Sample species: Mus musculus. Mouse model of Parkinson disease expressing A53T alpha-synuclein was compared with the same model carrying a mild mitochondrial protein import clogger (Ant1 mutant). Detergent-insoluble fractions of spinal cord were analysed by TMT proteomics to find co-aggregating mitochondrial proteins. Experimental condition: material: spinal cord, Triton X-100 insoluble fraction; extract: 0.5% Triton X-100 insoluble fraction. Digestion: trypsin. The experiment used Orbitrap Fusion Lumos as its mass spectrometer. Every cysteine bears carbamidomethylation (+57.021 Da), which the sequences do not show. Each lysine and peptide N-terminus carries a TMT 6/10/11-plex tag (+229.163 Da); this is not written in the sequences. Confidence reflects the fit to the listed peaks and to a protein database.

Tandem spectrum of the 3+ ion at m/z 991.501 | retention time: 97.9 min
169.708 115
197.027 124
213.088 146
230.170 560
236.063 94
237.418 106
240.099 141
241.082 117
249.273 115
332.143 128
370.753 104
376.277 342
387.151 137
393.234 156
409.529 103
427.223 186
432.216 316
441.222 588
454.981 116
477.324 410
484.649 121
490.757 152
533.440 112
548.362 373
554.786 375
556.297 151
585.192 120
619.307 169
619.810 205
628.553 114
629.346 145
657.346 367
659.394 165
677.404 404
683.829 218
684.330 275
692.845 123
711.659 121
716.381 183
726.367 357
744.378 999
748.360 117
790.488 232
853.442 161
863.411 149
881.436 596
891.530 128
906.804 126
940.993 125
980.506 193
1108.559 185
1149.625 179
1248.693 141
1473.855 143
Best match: YYTSHVQEEQTEVEETIEATK
Certainty: 99%
PTMs: only the fixed ones; Molecular formula: C124[13C]8H204N28[15N]2O47; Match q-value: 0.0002; From protein: Neurofilament light polypeptide (Nefl, P08551); Observed mass: 2971.481 Da
Fragment ions: b4 at 744.378; b5 at 881.436; b5++ at 441.222; whole tag at 230.170; y2 at 477.324; y4 at 677.404; b7++ at 554.786; y3 at 548.362; b3 at 657.346; b4-H2O at 726.367; y1 at 376.277; b5-H2O++ at 432.216; b9++ isotope at 684.330; y5 at 790.488; b9++ at 683.829; b8++ isotope at 619.810; b6 at 980.506; b7 at 1108.559; a4 at 716.381; y8 at 1149.625; b8++ at 619.307; y4-H2O at 659.394; a5 at 853.442; b1 at 393.234; b6++ at 490.757; b2 at 556.297; a3 at 629.346; y9 at 1248.693; internal-QEE at 387.151; y6 at 891.530